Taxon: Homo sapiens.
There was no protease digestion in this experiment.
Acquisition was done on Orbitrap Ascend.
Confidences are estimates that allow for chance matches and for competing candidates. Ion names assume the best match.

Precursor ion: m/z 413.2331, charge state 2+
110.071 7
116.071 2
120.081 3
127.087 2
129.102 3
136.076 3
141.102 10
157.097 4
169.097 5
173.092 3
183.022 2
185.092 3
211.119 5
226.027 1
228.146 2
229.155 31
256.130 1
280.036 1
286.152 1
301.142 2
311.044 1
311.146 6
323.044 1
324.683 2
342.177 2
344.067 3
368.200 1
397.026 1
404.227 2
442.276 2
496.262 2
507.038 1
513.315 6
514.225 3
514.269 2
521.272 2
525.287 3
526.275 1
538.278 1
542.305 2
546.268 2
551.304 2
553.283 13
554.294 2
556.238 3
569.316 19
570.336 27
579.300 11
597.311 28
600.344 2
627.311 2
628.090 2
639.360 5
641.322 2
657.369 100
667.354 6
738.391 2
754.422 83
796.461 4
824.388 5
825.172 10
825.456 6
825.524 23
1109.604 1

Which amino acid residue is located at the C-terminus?
Proline, written P.

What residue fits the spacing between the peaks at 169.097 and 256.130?
gap=87.033; residue=serine (S); residue mass=87.032

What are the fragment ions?
y1 (116.07); y2 (173.09); y4 (442.28); y5 (513.32); y6 (570.34); y7 (657.37); y8 (754.42); b2 (169.10); b3 (256.13); y7-H2O (639.36); a2 (141.10); parent-H2O²⁺ (404.23); parent (825.46); int PS-CO (157.10); int PS (185.09); int AR (228.15)

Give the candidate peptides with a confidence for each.
  APSGARLGP | 99%

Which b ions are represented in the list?
b2 and b3.

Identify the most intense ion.
You are looking at y7 at m/z 657.369, which corresponds to the last 7 residues (SGARLGP), charge 1+.

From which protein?
Forkhead box protein P3 (FOXP3, Q9BZS1), residues 80 to 88.